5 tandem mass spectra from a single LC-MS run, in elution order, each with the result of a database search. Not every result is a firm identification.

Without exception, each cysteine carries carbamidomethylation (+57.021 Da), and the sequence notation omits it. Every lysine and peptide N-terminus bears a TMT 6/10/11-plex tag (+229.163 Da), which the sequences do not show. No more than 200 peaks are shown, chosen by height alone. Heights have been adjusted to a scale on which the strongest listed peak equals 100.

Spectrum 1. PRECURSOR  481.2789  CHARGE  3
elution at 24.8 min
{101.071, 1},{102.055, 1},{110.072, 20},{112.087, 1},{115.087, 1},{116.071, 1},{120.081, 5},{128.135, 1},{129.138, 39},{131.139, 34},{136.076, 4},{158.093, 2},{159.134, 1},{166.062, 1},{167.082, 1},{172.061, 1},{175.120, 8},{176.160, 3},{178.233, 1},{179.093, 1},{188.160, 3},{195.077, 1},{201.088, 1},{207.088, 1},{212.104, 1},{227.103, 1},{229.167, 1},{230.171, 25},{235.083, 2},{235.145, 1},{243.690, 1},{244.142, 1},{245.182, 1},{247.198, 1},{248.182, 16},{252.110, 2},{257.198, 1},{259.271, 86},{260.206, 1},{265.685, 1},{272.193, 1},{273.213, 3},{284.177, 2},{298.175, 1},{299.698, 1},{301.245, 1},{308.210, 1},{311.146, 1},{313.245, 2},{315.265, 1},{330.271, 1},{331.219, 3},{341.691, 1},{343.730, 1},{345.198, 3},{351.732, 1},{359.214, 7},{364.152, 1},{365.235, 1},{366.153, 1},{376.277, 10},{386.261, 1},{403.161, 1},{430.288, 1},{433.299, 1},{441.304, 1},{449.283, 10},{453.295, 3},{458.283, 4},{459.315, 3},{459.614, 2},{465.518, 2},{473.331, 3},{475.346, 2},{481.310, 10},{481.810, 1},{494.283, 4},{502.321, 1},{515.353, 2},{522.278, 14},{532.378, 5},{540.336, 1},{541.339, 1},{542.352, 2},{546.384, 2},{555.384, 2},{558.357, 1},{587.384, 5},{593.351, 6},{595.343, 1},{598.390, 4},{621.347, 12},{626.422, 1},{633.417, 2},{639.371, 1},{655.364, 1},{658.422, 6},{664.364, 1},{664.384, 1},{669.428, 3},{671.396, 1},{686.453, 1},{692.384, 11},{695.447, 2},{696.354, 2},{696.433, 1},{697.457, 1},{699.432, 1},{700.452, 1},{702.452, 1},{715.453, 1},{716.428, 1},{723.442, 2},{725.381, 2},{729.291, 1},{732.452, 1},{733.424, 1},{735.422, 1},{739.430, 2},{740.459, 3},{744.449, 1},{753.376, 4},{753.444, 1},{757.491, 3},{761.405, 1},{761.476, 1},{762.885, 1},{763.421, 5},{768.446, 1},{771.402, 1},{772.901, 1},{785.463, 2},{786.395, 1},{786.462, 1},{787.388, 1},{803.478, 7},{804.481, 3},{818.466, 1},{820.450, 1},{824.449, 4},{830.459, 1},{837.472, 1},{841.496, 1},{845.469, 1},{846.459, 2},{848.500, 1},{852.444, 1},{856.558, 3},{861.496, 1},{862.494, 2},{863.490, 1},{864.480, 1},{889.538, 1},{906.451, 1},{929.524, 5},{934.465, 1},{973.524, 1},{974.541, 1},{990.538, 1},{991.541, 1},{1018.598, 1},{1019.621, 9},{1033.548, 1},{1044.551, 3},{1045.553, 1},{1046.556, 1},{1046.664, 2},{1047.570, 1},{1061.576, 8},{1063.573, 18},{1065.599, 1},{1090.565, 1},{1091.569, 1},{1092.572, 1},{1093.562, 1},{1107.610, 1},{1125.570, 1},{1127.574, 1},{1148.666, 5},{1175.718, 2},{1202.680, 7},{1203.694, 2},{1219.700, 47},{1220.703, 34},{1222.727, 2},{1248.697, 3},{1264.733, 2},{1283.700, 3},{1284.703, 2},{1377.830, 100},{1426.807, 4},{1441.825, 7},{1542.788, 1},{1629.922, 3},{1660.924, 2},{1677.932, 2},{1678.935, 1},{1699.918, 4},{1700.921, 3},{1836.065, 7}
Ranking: {"EYVAAM[+15.9949]KR": "90%"}
Ions assigned: immonium E = 102.055; immonium R-NH3 = 112.087; reporter = 128.135; reporter = 129.138; reporter = 131.139; immonium Y = 136.076; y1-NH3 = 158.093; y1 = 175.120; whole tag = 230.171; a1 = 331.219; b1 = 359.214; a2 = 494.283; y2-NH3 = 515.353; b2 = 522.278; y2 = 532.378; a3 = 593.351; b3 = 621.347; a4 = 664.384; y4-CH4SO = 686.453; b4 = 692.384; y4-NH3 = 733.424; a5 = 735.422; y5-CH4SO = 757.491; b5 = 763.421; b6-CH4SO = 846.459; y6-CH4SO = 856.558; y7-CH4SO = 1019.621; precursor = 1441.825

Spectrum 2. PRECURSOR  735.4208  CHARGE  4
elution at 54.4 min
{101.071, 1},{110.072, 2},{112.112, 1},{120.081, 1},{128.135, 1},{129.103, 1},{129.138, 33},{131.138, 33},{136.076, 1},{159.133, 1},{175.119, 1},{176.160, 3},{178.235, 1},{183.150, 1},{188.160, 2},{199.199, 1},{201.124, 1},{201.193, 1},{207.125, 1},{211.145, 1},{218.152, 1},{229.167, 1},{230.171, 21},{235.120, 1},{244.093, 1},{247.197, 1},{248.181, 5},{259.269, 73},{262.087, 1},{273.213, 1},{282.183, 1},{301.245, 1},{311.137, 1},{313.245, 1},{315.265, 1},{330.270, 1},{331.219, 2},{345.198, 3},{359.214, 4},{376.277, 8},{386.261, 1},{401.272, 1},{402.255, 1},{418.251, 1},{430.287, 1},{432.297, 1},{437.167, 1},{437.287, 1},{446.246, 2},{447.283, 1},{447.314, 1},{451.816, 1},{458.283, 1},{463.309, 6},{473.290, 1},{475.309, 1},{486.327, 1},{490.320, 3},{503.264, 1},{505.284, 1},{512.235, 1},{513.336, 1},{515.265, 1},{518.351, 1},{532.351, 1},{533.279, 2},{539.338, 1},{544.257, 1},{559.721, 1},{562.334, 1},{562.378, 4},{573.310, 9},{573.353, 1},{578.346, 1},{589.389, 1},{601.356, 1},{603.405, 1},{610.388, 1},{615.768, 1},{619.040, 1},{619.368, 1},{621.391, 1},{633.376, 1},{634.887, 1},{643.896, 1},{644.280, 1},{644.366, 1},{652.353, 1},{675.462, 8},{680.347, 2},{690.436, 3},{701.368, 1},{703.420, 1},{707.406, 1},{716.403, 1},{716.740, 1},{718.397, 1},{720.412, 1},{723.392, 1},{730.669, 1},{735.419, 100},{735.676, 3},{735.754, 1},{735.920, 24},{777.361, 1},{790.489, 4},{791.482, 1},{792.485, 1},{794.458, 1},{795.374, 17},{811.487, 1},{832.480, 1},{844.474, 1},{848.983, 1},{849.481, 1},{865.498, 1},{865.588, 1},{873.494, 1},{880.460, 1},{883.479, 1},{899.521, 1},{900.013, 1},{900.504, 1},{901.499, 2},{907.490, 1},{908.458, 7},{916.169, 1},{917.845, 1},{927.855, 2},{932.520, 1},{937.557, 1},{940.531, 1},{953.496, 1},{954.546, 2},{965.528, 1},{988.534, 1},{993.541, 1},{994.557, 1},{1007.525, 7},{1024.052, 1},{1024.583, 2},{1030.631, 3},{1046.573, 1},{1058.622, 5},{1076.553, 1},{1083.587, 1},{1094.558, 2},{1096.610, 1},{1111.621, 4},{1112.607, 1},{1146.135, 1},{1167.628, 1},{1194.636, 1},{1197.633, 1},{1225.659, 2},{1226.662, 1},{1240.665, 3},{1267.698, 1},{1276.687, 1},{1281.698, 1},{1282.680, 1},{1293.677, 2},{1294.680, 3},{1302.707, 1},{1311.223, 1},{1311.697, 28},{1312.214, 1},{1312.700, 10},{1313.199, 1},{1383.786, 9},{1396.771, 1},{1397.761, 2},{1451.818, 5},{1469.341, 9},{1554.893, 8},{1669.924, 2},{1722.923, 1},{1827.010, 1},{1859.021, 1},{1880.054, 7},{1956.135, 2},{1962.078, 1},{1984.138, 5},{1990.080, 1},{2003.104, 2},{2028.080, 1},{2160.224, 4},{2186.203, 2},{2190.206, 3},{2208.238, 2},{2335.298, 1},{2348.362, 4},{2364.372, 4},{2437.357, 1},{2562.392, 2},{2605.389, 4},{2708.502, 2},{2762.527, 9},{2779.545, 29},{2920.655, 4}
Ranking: no confident match
Some peaks fit a peptide that may have been co-isolated: DLDQKPLDKNEYTSLNK/4 at m/z 735.17, with y1 = 376.277; b2 = 458.283; y2 = 490.320; b3 = 573.310; y3 = 603.405; y4 = 690.436; b4 = 701.368; y5 = 791.482; y6 = 954.546; b5 = 1058.622; y7 = 1083.587; y8 = 1197.633; b8 = 1383.786; y9 = 1554.893; y10 = 1669.924; y12 = 1880.054; b11 = 1984.138; b16 = 2562.392

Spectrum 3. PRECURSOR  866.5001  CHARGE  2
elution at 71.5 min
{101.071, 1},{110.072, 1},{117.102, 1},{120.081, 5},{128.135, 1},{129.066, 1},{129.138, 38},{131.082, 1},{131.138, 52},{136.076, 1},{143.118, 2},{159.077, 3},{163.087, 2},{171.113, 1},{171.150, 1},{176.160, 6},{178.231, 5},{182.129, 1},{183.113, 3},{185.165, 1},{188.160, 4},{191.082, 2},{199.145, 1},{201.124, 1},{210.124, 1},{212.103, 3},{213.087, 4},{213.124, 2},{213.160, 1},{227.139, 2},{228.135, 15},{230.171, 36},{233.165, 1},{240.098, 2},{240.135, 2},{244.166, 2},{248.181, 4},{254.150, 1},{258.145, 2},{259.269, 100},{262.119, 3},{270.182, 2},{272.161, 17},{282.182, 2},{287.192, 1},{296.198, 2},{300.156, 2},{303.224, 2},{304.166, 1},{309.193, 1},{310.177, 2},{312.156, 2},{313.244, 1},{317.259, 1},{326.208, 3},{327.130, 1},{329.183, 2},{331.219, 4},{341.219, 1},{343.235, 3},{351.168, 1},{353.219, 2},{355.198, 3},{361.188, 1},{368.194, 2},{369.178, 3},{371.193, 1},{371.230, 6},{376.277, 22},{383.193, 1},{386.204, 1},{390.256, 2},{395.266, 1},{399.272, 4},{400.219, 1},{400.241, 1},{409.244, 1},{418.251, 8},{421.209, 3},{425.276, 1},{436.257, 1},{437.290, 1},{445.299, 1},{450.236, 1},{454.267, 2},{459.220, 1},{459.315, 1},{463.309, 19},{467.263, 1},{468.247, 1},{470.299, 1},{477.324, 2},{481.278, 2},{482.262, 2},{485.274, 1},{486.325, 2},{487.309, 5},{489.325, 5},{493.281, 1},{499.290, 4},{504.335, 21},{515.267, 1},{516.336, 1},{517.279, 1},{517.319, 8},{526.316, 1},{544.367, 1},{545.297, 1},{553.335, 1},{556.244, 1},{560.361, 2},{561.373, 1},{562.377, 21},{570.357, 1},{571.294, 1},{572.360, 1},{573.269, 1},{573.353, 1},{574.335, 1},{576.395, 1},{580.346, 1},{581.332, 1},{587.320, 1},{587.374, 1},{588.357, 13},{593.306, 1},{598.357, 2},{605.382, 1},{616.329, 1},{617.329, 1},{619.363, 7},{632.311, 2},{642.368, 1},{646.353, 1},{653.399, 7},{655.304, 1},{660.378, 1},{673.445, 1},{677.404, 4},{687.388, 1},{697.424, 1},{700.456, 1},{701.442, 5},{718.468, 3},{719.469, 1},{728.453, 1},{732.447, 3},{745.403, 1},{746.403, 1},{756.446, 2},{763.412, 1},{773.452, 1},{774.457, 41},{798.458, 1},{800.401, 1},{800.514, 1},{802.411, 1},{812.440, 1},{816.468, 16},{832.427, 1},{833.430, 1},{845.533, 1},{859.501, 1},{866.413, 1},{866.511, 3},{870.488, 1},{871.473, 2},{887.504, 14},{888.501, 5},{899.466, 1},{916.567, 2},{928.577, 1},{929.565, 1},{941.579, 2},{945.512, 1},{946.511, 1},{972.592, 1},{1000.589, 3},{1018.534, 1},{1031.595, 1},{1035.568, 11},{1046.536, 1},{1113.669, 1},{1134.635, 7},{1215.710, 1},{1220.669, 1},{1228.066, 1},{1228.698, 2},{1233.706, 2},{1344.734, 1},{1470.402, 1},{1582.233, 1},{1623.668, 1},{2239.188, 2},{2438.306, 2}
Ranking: no reliable match

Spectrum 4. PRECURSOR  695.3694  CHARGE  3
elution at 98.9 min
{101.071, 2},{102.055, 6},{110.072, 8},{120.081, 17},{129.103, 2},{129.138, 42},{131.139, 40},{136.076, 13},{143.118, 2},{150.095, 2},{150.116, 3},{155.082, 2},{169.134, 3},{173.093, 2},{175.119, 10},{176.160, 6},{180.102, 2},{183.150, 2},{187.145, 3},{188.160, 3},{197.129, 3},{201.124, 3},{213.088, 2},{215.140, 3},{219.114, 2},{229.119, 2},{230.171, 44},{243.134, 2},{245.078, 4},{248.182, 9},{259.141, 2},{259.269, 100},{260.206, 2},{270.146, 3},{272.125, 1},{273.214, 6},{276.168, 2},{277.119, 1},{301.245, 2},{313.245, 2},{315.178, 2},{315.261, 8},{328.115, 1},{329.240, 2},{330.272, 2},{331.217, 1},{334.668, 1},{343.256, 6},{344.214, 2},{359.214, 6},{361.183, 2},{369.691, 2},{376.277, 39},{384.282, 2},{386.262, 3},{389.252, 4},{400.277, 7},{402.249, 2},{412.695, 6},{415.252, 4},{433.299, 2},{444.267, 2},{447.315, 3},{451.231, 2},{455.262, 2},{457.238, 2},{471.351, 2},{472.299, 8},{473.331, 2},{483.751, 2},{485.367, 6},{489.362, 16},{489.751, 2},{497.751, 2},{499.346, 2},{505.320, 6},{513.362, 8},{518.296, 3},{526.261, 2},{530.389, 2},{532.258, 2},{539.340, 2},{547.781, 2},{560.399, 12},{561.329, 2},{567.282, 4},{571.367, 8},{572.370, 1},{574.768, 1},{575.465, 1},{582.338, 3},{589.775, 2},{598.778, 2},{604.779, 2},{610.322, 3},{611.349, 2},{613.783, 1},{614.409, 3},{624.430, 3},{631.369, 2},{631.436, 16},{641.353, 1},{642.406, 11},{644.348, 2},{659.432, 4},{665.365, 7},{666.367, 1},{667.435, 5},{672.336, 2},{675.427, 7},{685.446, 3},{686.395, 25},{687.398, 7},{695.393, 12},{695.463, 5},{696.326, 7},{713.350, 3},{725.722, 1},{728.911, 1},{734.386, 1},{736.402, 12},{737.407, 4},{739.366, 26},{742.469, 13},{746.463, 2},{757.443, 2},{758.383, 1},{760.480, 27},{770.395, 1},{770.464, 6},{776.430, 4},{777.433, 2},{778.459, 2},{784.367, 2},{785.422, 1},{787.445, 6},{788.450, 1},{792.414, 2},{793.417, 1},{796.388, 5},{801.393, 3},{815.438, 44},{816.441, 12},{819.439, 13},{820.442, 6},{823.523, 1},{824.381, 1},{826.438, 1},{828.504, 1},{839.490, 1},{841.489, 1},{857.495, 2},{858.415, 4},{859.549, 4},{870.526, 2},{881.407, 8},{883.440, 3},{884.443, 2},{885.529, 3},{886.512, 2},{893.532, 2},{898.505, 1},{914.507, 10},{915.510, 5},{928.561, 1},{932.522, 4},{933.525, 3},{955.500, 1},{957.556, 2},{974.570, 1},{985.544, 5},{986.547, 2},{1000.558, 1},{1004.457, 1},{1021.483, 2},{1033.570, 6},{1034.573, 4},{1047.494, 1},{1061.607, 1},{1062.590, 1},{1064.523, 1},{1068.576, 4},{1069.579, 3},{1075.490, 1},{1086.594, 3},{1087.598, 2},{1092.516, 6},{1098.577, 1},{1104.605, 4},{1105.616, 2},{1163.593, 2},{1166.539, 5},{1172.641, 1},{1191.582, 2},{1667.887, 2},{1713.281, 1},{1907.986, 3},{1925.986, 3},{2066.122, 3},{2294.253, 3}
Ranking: not identified

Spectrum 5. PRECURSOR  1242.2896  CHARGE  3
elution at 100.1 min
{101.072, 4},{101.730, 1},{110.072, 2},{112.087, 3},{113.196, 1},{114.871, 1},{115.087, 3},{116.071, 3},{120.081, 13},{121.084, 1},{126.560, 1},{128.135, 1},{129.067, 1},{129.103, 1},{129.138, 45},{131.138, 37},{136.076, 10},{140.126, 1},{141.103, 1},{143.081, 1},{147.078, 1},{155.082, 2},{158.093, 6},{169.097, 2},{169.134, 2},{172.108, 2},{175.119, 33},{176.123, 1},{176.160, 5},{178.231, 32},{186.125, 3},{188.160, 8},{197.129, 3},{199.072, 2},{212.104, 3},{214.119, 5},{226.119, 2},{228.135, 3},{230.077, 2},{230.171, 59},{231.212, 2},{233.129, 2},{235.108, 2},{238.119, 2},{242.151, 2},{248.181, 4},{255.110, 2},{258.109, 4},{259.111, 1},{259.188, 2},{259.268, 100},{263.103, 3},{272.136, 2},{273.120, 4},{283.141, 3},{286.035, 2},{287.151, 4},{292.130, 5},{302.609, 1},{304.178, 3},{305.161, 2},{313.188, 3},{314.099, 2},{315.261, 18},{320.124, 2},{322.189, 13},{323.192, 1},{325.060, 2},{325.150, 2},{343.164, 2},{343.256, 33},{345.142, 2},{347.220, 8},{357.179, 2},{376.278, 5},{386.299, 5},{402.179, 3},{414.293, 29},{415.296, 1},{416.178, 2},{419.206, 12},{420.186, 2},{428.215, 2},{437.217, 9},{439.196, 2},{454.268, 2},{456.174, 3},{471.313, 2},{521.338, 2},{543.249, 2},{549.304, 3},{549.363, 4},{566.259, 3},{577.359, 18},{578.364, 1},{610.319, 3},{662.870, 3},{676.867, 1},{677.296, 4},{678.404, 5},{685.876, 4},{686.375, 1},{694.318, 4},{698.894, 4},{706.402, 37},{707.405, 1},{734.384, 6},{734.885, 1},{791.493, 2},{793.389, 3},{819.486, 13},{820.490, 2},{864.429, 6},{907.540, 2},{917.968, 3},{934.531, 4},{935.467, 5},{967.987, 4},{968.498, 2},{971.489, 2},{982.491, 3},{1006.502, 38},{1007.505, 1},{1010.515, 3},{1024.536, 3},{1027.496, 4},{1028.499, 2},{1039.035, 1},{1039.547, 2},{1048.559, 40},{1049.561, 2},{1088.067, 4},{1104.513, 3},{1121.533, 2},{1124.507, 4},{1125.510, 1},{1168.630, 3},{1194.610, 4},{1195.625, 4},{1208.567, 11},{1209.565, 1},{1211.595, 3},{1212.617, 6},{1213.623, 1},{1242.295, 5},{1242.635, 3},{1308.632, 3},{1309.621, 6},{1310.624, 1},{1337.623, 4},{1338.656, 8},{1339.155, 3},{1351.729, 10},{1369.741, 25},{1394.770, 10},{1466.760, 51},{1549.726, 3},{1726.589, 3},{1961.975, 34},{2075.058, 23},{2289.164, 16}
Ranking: unassigned

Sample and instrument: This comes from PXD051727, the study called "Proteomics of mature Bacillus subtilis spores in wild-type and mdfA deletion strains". Species sampled: Bacillus subtilis PY79. Protease used: trypsin. The data come from Orbitrap Fusion.